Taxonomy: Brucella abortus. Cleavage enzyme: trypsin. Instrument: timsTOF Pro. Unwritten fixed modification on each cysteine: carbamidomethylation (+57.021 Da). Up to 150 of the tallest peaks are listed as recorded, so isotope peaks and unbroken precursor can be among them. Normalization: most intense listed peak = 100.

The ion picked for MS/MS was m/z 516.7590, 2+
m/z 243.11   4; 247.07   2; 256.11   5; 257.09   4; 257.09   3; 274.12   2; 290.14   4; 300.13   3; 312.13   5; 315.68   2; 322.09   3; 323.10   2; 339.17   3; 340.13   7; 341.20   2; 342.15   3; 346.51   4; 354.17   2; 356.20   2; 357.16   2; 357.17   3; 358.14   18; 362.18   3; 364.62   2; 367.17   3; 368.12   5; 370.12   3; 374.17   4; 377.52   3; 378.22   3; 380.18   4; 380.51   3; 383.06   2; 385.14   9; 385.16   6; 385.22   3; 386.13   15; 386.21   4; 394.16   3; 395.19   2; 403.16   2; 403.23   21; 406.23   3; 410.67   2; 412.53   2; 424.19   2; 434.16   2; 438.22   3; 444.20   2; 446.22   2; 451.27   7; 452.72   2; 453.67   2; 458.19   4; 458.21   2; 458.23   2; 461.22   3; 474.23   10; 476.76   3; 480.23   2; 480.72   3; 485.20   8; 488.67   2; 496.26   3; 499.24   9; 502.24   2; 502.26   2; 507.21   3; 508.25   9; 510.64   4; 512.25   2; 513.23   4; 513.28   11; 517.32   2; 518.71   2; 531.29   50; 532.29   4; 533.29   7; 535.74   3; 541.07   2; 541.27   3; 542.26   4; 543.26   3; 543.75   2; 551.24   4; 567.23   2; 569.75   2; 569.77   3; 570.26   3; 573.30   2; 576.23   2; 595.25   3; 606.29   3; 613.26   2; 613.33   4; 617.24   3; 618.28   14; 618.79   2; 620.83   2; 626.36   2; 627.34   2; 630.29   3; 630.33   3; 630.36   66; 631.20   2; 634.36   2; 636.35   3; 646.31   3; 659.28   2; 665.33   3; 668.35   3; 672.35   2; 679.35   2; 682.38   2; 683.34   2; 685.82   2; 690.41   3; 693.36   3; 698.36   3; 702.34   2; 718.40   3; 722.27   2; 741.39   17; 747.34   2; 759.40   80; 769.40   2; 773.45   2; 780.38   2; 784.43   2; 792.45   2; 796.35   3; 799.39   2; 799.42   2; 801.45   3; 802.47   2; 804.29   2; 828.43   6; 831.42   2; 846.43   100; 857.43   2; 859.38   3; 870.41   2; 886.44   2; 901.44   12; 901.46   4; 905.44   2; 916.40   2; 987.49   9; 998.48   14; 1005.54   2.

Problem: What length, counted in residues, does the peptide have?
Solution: Number of residues: 8.

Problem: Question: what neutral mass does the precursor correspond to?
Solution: Neutral mass: 1031.503 Da; formula: (m/z − 1.00728) × 2.

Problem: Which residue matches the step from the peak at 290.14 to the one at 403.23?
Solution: They sit 113.09 apart, and that matches leucine or isoleucine (L/I) (residue mass 113.08).

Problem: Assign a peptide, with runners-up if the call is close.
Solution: WSEVQIDR - 99%

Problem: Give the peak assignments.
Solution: 256.11 = b2-H2O; 274.12 = b2; 290.14 = y2; 315.68 = y5^2; 385.16 = b3-H2O; 385.22 = y3-H2O; 386.21 = y3-NH3; 403.16 = b3; 403.23 = y3; 444.20 = SEVQ internal; 474.23 = a4; 502.24 = b4; 508.25 = precursor-NH3^2; 513.28 = y4-H2O; 531.29 = y4; 532.29 = y4 isotope; 613.26 = b5-NH3; 613.33 = y5-NH3; 630.29 = b5; 630.36 = y5; 741.39 = y6-H2O; 759.40 = y6; 828.43 = y7-H2O; 846.43 = y7

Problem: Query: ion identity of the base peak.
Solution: For m/z 846.43, the assignment is y7: the last 7 residues (SEVQIDR), charge 1+.

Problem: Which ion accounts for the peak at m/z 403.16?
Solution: The annotation at m/z 403.16 is b3, which stands for the first 3 residues (WSE), charge 1+.